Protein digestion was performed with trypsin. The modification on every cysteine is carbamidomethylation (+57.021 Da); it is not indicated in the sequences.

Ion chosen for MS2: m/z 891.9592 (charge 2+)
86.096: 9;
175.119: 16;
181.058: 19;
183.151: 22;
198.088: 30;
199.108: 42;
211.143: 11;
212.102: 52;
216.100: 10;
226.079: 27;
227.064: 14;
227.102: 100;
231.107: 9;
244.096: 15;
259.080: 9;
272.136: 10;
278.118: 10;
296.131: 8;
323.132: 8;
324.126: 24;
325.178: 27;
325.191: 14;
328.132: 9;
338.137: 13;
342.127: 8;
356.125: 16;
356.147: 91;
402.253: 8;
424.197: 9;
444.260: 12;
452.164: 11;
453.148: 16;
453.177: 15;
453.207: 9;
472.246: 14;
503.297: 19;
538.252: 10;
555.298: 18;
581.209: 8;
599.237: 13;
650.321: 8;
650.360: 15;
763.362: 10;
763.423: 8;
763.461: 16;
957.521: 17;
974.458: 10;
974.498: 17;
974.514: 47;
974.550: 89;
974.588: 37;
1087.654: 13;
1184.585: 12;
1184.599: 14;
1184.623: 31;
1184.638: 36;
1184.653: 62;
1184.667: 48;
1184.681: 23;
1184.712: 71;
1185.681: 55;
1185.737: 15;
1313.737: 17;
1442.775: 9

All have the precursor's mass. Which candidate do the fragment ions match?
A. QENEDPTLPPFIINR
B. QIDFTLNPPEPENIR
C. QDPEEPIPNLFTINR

Chosen: C (QDPEEPIPNLFTINR).

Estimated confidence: 99%
Fragment matches: 86.096 is immonium L/I | 175.119 is y1 | 216.100 is a2 | 226.079 is b2-H2O | 227.064 is b2-NH3 | 244.096 is b2 | 272.136 is y2-NH3 | 323.132 is b3-H2O | 324.126 is b3-NH3 | 325.191 is int IPN | 338.137 is int PEE-H2O | 342.127 is int DPE | 356.147 is int PEE | 402.253 is y3 | 452.164 is b4-H2O | 453.148 is b4-NH3 | 453.207 is int PEEP | 503.297 is y4 | 581.209 is b5-H2O | 599.237 is b5 | 650.360 is y5 | 763.461 is y6 | 957.521 is y8-NH3 | 974.550 is y8 | 1087.654 is y9 | 1184.681 is y10 | 1313.737 is y11 | 1442.775 is y12